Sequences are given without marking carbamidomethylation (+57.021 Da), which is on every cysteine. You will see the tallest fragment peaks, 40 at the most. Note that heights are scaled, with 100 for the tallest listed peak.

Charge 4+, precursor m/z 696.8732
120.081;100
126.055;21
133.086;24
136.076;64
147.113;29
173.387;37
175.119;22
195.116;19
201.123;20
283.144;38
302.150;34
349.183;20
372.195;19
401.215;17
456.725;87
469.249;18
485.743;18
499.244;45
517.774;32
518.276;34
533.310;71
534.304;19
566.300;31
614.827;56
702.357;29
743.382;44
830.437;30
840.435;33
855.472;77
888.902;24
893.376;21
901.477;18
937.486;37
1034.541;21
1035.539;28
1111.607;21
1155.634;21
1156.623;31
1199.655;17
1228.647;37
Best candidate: PPGPLAPPQPFGPGFVPPPPPPPYGPGR [highly likely, 90%]
Formula: C137H194N32O31
Mass error: +1.8 ppm
Matched intensity: 61%
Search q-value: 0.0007
Precursor neutral mass: 2783.464 Da
Termini: one end was not made by the enzyme
Order not fixed by the main ion series: P1-P4, L5-A6, P7-Q9, P10-G12, P13-V16, P22-G27
Fragment matches:
* 175.119 = y1
* 743.382 = y7
* 372.195 = y7^2+
* 840.435 = y8
* 937.486 = y9
* 469.249 = y9^2+
* 1034.541 = y10
* 517.774 = y10^2+
* 566.300 = y11^2+
* 1228.647 = y12
* 614.827 = y12^2+
* 349.183 = b4
* 533.310 = b6
* 855.472 = b9
* 1156.623 = b12
* 302.150 = internal PFG
* 401.215 = internal PGFV
* 120.081 = F immonium
* 136.076 = Y immonium
* 518.276 = y10^2+ 13C
* 1035.539 = y10 13C

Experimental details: Fecal microbes isolated by differential centrifugation; triflic acid protein extraction, reduction, alkylation, trypsin digestion (or FP-probe streptavidin enrichment); C18 desalting; 4 h nano C18 gradient; Orbitrap Fusion DDA, MS1 120K, MS2 30K. Conditions of this sample: organism: human gut microbiota; material: fecal microbes (stool). The protease here was trypsin. Spectra were recorded on Orbitrap Fusion using HCD fragmentation.